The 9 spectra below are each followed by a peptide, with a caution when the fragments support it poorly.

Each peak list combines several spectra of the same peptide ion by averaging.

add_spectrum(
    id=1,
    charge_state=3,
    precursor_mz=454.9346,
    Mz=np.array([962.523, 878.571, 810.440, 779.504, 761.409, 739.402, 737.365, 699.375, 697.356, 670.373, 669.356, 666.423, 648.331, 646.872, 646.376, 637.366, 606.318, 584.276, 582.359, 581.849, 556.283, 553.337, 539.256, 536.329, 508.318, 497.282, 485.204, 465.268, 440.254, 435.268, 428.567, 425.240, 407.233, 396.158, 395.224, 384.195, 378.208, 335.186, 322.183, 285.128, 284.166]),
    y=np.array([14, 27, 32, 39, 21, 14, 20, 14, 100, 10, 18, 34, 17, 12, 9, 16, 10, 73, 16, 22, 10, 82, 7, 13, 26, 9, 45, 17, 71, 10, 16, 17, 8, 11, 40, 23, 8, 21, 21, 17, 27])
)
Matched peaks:
  284.166 y2
  285.128 int. FH
  384.195 int. FHV
  407.233 int. LGVH
  440.254 y4
  485.204 b4
  497.282 int. FHVL
  508.318 y9++
  553.337 y5
  556.283 a5
  581.849 y10++
  582.359 y10++ isotope
  584.276 b5
  637.366 y11-H2O++
  646.376 y11++
  646.872 y11++ isotope
  666.423 y6
  669.356 a6
  697.356 b6
  779.504 y7
  810.440 b7
  878.571 y8
  962.523 b9-H2O
Possible sequences:
1. AEFHVLILGVHK (99%)
Calculated monoisotopic mass: 1361.7820 Da

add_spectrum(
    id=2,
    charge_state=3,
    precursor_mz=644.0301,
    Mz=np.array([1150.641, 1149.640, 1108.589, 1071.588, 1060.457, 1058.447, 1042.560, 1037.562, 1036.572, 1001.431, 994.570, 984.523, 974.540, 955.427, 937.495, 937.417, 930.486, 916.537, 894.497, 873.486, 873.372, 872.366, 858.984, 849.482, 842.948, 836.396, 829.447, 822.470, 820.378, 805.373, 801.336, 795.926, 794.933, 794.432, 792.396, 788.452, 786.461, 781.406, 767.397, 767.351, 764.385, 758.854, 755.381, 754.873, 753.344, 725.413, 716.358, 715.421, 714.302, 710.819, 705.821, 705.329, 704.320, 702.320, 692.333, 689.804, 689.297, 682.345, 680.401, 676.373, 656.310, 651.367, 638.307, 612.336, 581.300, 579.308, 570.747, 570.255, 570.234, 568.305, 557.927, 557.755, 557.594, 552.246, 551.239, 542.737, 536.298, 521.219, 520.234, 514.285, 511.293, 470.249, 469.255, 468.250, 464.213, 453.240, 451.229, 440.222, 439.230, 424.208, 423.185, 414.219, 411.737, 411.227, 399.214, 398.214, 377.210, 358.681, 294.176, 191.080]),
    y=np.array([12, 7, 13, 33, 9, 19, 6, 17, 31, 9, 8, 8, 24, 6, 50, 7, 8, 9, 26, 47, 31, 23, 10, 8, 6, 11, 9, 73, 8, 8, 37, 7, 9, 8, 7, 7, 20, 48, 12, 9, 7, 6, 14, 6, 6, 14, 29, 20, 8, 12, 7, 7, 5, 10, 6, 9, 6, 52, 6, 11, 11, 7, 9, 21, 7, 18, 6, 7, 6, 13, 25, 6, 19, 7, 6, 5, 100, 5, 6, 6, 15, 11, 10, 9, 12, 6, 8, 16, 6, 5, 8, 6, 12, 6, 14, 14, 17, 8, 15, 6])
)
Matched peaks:
  411.737 y7++
  439.230 b8-NH3++
  468.250 int. KPQN
  469.255 y8++
  511.293 y4
  568.305 b5
  612.336 y5
  651.367 b12-NH3++
  676.373 int. PLTHQV
  682.345 b6
  725.413 y6
  764.385 b7-NH3
  781.406 b7
  794.432 y14++
  794.933 y14++ isotope
  822.470 y7
  842.948 b15++
  849.482 y15-H2O++
  894.497 b8
  937.495 y8
  1036.572 y9
  1037.562 y9 isotope
  1108.589 b10
  1149.640 y10
Possible sequences:
1. DVKPQNVLVDPLTHQVK (99%)
Calculated monoisotopic mass: 1929.0684 Da

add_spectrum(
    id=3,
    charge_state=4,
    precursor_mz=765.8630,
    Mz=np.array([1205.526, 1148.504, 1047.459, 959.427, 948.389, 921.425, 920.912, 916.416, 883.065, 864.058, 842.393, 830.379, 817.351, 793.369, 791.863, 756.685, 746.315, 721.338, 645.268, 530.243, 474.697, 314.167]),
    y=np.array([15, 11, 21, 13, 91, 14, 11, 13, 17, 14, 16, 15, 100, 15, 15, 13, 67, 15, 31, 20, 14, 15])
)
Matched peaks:
  314.167 b3
  474.697 y8++
  530.243 y4
  645.268 y5
  746.315 y6
  756.685 y22+++
  793.369 b8
  817.351 y7
  916.416 y27+++
  920.912 y18++
  921.425 b10
  948.389 y8
  959.427 y28+++
  1047.459 y9
  1148.504 y10
  1205.526 y11
Possible sequences:
1. AIETGTGYGAWLHGEAVAAGTVMATDMSHR (90%)
Calculated monoisotopic mass: 3059.4229 Da

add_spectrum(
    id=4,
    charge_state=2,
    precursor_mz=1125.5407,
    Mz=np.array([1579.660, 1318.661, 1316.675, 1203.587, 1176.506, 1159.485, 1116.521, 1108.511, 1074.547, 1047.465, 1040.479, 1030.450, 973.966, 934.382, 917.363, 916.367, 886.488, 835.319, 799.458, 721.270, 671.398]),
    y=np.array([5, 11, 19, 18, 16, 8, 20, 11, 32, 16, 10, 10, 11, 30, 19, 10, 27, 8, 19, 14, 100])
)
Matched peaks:
  671.398 y6
  721.270 b7
  799.458 y7
  835.319 b8
  886.488 y8
  916.367 b9-H2O
  917.363 b9-NH3
  934.382 b9
  973.966 y18++
  1047.465 b10
  1074.547 y10
  1116.521 precursor-H2O++
  1159.485 b11-NH3
  1176.506 b11
  1203.587 y11
  1316.675 y12
  1579.660 b15
Possible sequences:
1. ATMSNTDNVLEGMSQPQSIVK (90%)
Calculated monoisotopic mass: 2249.0668 Da

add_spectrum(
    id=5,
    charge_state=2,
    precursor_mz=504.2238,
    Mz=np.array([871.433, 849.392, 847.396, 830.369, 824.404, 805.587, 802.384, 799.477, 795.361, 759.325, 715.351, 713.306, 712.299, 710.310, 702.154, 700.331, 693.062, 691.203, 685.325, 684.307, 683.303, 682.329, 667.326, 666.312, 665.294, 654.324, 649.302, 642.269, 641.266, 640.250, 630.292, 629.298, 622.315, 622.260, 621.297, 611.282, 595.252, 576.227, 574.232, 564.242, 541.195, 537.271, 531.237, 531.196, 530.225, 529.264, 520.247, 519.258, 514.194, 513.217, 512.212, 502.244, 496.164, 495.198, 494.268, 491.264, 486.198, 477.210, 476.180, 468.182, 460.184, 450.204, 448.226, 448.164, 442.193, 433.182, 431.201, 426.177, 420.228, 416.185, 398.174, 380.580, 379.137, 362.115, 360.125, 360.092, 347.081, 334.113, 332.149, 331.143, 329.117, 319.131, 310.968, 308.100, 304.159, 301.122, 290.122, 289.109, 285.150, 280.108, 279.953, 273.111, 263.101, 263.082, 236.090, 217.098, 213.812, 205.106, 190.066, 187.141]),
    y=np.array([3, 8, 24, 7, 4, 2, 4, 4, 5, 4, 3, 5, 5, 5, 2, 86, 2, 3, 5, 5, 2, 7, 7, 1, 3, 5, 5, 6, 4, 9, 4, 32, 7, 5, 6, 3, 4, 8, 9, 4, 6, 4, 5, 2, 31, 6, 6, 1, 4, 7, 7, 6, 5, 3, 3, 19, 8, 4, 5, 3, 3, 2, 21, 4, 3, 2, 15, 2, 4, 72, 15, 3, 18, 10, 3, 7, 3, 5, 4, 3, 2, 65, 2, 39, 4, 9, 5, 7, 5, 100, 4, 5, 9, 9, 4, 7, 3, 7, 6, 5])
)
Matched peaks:
  280.108 a2
  285.150 int. AVN
  301.122 y2-H2O
  308.100 b2
  319.131 y2
  379.137 b3
  398.174 y3-H2O
  416.185 y3
  448.226 int. VNPH
  512.212 y4-H2O
  530.225 y4
  531.237 y4 isotope
  574.232 b5-H2O
  629.298 y5
  630.292 y5 isotope
  683.303 y6-NH3
  700.331 y6
  830.369 y7-NH3
  847.396 y7
Possible sequences:
1. C(cam)FAVNPHY (99%)
Calculated monoisotopic mass: 1006.4331 Da

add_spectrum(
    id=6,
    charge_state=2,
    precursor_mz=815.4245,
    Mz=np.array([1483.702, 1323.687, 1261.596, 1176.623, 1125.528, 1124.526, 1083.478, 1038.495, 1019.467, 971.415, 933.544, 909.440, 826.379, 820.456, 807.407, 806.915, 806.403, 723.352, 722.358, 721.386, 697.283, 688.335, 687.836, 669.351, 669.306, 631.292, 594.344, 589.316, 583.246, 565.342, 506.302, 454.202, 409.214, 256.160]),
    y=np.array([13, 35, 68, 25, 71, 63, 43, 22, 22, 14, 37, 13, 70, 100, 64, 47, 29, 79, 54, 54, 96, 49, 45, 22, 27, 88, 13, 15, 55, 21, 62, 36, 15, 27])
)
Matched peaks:
  256.160 b3
  409.214 int. ALHS
  454.202 y3
  506.302 b5
  583.246 y4
  631.292 y10++
  687.836 y11++
  688.335 y11++ isotope
  697.283 y5
  721.386 b7
  723.352 y12++
  806.403 precursor-H2O++
  806.915 precursor-NH3++
  807.407 precursor-NH3++ isotope
  820.456 b8
  909.440 y7
  933.544 b9
  1019.467 y8-H2O
  1124.526 y9
  1125.528 y9 isotope
  1176.623 b11
  1261.596 y10
  1323.687 b12
  1483.702 b13
Possible sequences:
1. AIALHSQVINEFC(cam)K (99%)
Calculated monoisotopic mass: 1628.8345 Da

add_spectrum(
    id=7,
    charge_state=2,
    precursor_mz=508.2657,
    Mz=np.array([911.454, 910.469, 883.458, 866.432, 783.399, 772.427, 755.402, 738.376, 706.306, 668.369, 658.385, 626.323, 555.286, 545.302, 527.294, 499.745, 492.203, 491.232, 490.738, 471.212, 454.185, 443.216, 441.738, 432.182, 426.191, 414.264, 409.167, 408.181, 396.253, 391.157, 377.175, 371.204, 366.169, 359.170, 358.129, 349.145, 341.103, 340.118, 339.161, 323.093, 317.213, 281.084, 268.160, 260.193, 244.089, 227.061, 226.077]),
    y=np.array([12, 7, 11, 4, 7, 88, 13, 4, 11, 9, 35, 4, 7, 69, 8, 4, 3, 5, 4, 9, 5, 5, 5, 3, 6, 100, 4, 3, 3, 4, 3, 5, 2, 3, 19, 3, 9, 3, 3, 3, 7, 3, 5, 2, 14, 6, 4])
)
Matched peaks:
  226.077 b2-H2O
  227.061 b2-NH3
  244.089 b2
  260.193 y2
  268.160 int. PGI
  317.213 y3
  340.118 b3-H2O
  341.103 b3-NH3
  358.129 b3
  359.170 int. NIM
  396.253 y4-H2O
  414.264 y4
  443.216 a4
  454.185 b4-NH3
  471.212 b4
  499.745 precursor-NH3++
  545.302 y5
  658.385 y6
  755.402 y7-NH3
  772.427 y7
  883.458 y8-NH3
Possible sequences:
1. DQNIMPGIK (99%)
Calculated monoisotopic mass: 1014.5168 Da

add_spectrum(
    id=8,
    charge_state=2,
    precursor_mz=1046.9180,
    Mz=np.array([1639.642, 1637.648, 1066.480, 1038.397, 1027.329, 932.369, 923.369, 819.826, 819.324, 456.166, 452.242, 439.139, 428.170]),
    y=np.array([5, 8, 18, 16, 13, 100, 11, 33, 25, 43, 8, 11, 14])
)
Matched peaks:
  428.170 a4
  439.139 b4-NH3
  452.242 y4
  456.166 b4
  819.324 y14++
  819.826 y14++ isotope
  923.369 y16-H2O++
  932.369 y16++
  1027.329 b9
  1038.397 precursor-NH3++
  1066.480 y9
  1637.648 y14
Possible sequences:
1. DNPEPDDDEPEQEMGTFK (60%)

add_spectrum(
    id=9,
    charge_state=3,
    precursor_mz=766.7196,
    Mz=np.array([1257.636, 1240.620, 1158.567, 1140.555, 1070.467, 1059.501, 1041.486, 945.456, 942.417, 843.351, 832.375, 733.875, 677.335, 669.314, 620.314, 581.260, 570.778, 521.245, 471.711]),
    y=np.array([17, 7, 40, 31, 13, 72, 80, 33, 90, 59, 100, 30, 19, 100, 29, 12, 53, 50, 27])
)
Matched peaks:
  471.711 b9++
  521.245 b10++
  570.778 b11++
  581.260 b6
  620.314 b12++
  669.314 y5
  677.335 b13++
  733.875 b14++
  832.375 y6
  843.351 b8
  942.417 b9
  945.456 y7
  1041.486 b10
  1059.501 y8
  1140.555 b11
  1158.567 y9
  1257.636 y10
Possible sequences:
1. DHGIGTFDVVVVNLYPFYDK (90%)
Calculated monoisotopic mass: 2297.1368 Da

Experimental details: The sample was taken from Zea mays. Precursors were fragmented using CID.